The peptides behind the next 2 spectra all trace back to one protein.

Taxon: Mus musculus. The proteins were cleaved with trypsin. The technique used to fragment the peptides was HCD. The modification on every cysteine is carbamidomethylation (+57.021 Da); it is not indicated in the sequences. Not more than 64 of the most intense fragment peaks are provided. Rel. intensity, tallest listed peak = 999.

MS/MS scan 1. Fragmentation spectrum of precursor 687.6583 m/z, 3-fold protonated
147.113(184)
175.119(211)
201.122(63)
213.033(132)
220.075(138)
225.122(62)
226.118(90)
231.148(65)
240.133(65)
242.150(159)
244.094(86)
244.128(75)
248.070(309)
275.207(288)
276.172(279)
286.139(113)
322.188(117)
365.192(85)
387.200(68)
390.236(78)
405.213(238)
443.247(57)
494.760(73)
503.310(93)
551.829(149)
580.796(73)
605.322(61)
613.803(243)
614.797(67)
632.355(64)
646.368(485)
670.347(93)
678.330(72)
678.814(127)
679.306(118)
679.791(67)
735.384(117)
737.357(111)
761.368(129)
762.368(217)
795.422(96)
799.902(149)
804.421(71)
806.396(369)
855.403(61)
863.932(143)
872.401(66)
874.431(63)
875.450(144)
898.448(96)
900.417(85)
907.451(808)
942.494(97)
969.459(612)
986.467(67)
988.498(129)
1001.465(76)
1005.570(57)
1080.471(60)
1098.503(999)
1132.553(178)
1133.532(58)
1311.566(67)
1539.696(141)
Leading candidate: SCSQEERIEFYELDKK 99%
Fragment matches:
147.113(184) y1
175.119(211) none
201.122(63) none
213.033(132) none
220.075(138) a2
225.122(62) none
226.118(90) none
231.148(65) none
240.133(65) none
242.150(159) none
244.094(86) none
244.128(75) none
248.070(309) b2
275.207(288) y2
276.172(279) none
286.139(113) none
322.188(117) none
365.192(85) none
387.200(68) none
390.236(78) y3
405.213(238) none
443.247(57) none
494.760(73) none
503.310(93) none
551.829(149) none
580.796(73) none
605.322(61) none
613.803(243) none
614.797(67) none
632.355(64) y5
646.368(485) none
670.347(93) none
678.330(72) none
678.814(127) none
679.306(118) none
679.791(67) none
735.384(117) y11²⁺
737.357(111) none
761.368(129) none
762.368(217) none
795.422(96) y6
799.902(149) y12²⁺
804.421(71) none
806.396(369) none
855.403(61) none
863.932(143) y13²⁺
872.401(66) none
874.431(63) none
875.450(144) none
898.448(96) y14-H2O²⁺
900.417(85) none
907.451(808) y14²⁺
942.494(97) y7
969.459(612) none
986.467(67) none
988.498(129) none
1001.465(76) none
1005.570(57) none
1080.471(60) none
1098.503(999) none
1132.553(178) none
1133.532(58) none
1311.566(67) none
1539.696(141) none
Probably co-isolated: FKEYCPQVFR, 2+, precursor 687.34. Ions: 175.119 (y1); 276.172 (b2); 322.188 (y2); 405.213 (b3); 646.368 (y5); 806.396 (y6); 969.459 (y7); 1098.503 (y8)

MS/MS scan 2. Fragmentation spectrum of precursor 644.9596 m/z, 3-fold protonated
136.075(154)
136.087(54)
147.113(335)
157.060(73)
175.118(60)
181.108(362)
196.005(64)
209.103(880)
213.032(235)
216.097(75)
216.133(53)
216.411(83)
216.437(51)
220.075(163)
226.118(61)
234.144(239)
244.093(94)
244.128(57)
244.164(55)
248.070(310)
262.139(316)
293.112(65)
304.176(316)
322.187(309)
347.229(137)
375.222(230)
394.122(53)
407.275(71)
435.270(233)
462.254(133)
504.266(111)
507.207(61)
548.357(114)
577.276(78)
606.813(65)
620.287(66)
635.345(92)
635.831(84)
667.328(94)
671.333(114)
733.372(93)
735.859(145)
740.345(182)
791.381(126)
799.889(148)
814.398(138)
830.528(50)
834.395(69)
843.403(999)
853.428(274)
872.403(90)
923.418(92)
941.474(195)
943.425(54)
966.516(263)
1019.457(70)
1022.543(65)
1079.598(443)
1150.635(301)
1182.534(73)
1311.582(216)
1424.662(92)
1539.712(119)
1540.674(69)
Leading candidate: SCSQEERIEFYELDK 99%
Fragment matches:
136.075(154) Y immonium
136.087(54) none
147.113(335) y1
157.060(73) none
175.118(60) none
181.108(362) none
196.005(64) none
209.103(880) none
213.032(235) none
216.097(75) none
216.133(53) none
216.411(83) none
216.437(51) none
220.075(163) a2
226.118(61) none
234.144(239) none
244.093(94) none
244.128(57) y2-H2O
244.164(55) none
248.070(310) b2
262.139(316) y2
293.112(65) none
304.176(316) none
322.187(309) none
347.229(137) none
375.222(230) y3
394.122(53) none
407.275(71) none
435.270(233) none
462.254(133) none
504.266(111) y4
507.207(61) none
548.357(114) none
577.276(78) none
606.813(65) y9²⁺
620.287(66) none
635.345(92) none
635.831(84) none
667.328(94) y5
671.333(114) y10²⁺
733.372(93) none
735.859(145) y11²⁺
740.345(182) none
791.381(126) y12-NH3²⁺
799.889(148) y12²⁺
814.398(138) y6
830.528(50) none
834.395(69) y13-H2O²⁺
843.403(999) y13²⁺
853.428(274) none
872.403(90) none
923.418(92) y14²⁺
941.474(195) none
943.425(54) none
966.516(263) none
1019.457(70) none
1022.543(65) none
1079.598(443) none
1150.635(301) none
1182.534(73) none
1311.582(216) none
1424.662(92) none
1539.712(119) none
1540.674(69) none
Probably co-isolated: HALIIYDDLSK, 2+, precursor 644.35. Ions: 209.103 (b2); 234.144 (y2); 322.187 (b3); 347.229 (y3); 435.270 (b4); 462.254 (y4); 548.357 (b5); 740.345 (y6); 853.428 (y7); 941.474 (b8); 966.516 (y8); 1079.598 (y9); 1150.635 (y10)

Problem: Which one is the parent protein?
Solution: Phosphomannomutase 2 (Pmm2, Q9Z2M7).

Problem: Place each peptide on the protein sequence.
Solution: SCSQEERIEFYELDK (131-145), SCSQEERIEFYELDKK (131-146).

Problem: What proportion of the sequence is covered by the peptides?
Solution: 16 of the 242 residues, or 7%.